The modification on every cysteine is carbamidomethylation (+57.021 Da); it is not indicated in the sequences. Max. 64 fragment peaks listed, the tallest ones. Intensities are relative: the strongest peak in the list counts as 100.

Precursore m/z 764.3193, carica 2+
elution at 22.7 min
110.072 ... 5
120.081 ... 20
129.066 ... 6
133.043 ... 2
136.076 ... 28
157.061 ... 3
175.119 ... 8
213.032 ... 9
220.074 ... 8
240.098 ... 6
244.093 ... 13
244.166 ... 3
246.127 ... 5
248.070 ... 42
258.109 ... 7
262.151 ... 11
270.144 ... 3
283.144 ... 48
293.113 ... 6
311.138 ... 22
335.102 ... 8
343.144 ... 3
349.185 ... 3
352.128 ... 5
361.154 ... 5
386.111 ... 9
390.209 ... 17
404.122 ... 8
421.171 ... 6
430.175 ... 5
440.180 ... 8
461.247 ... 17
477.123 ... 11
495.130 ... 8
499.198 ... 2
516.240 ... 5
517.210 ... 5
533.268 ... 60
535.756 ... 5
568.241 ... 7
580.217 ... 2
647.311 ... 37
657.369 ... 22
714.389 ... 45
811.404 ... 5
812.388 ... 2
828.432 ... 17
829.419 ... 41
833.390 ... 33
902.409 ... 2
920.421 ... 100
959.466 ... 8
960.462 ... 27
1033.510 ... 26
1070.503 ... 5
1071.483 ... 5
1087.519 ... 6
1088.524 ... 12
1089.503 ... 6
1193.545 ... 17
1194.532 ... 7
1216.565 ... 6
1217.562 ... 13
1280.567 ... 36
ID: SCSCISWNPSSSR
Confidence: 99%
Modifications: only the fixed ones | Theoretical neutral mass: 1526.6242 Da | Precursor mass error: -0.1 ppm | Matched intensity: 46% | Source protein: Nucleoporin SEH1 (SEH1L, Q96EE3) | Residues: 164-176 | Taxon: Homo sapiens | Residues whose order the peaks leave open: S1-C2, P9-S10
Marked peaks: 133.043 imm(C(cam)), 175.119 y1, 220.074 a2, 248.070 b2, 262.151 y2, 335.102 b3, 343.144 int SCI-H2O, 349.185 y3, 361.154 int SCI, 477.123 b4-H2O, 495.130 b4, 516.240 y5-NH3, 533.268 y5, 647.311 y6, 833.390 y7, 902.409 y8-H2O, 920.421 y8, 1033.510 y9, 1193.545 y10, 1280.567 y11

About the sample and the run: Taxonomy: Homo sapiens. Recorded for this sample: run type: fraction series; strain: MHCC97H; material: cells; health: hepatocellular carcinoma; method: Q Exactive, data-dependent LC-MS/MS; fraction: fraction 6. Fragmentation: HCD.